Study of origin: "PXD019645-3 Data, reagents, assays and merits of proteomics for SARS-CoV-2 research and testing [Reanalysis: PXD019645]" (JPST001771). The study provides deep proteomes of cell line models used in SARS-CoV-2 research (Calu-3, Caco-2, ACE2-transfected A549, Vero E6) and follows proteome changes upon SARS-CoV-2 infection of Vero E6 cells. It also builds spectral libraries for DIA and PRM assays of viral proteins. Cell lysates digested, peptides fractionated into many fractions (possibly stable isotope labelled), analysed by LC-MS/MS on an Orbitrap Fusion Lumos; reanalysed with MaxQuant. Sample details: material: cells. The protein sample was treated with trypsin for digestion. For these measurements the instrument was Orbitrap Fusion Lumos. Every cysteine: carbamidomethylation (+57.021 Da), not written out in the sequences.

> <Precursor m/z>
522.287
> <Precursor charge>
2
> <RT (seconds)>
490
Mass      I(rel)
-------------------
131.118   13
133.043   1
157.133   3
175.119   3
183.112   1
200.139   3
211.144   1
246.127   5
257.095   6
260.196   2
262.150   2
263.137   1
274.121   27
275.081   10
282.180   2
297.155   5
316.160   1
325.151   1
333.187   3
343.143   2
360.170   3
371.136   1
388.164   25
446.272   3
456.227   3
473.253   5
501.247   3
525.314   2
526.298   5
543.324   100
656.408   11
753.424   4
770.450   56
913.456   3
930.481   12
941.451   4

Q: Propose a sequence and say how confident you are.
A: LCNIPLASR
Reliability: 0.99

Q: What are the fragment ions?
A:
mz,ion
133.043,immonium C(cam)
175.119,y1
211.144,int. IP
246.127,a2
262.150,y2
274.121,b2
275.081,int. CN
282.180,int. PLA
316.160,y3-NH3
333.187,y3
360.170,a3
371.136,b3-NH3
388.164,b3
446.272,y4
473.253,a4
501.247,b4
525.314,y5-H2O
526.298,y5-NH3
543.324,y5
656.408,y6
753.424,y7-NH3
770.450,y7
913.456,y8-NH3
930.481,y8